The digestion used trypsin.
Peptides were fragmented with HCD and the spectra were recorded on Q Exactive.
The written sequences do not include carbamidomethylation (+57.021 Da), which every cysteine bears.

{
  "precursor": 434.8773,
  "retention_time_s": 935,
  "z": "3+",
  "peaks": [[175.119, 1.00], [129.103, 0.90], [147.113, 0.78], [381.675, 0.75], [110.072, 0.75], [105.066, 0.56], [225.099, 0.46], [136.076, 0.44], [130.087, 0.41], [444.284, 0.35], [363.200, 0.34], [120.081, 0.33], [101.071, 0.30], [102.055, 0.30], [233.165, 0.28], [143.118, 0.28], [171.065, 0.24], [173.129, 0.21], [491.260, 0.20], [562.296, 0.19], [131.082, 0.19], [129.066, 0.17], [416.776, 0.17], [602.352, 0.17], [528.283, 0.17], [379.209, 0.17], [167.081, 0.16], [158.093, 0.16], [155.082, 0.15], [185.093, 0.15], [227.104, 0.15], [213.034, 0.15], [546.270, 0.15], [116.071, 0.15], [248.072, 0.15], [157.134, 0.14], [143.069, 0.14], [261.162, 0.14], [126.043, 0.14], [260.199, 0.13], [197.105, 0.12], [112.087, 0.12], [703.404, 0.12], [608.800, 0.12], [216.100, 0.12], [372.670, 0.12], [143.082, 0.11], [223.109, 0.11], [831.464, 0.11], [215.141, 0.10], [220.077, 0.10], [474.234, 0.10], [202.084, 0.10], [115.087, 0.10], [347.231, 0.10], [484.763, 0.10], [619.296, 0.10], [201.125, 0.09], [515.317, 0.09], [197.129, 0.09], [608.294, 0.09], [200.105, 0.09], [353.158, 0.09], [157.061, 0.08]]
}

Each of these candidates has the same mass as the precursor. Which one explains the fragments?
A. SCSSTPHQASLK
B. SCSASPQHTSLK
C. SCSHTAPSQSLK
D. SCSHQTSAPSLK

Choose D, SCSHQTSAPSLK. Per candidate, the matched b and y ions number 7 for A, 7 for B, 8 for C and 12 for D.

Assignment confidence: 0.99
Matched peaks: immonium Q (101.071); immonium H (110.072); y1-H2O (129.103); y1-NH3 (130.087); y1 (147.113); a2 (220.077); b2 (248.072); y2 (260.199); y3 (347.231); internal SHQ (353.158); y4 (444.284); y9^2+ (484.763); y5 (515.317); y10^2+ (528.283); y6 (602.352); y11^2+ (608.294); y11^2+ 13C (608.800); y7 (703.404); y8 (831.464)